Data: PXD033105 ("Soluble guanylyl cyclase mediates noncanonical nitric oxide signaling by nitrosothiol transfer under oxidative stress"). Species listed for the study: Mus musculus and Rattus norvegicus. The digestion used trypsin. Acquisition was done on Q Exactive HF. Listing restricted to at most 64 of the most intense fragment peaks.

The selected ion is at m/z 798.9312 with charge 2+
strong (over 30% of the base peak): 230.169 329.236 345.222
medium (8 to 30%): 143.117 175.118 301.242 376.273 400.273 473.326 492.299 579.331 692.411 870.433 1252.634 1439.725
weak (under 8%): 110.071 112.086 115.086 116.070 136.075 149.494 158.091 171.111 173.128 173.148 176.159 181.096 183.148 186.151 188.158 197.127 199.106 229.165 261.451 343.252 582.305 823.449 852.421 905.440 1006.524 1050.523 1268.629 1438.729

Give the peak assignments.
112.086 (immonium R-NH3) | 136.075 (immonium Y) | 143.117 (internal-GL-CO) | 158.091 (y1-NH3) | 171.111 (internal-GL) | 175.118 (y1) | 230.169 (intact tag) | 301.242 (a1) | 329.236 (b1) | 345.222 (y3) | 492.299 (b2) | 579.331 (b3) | 692.411 (b4) | 823.449 (b5) | 905.440 (y9) | 1006.524 (b8-H2O) | 1252.634 (b10) | 1268.629 (y12)

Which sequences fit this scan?
1) [+229.1629]-VYSIMGGSIDGLR (0.99)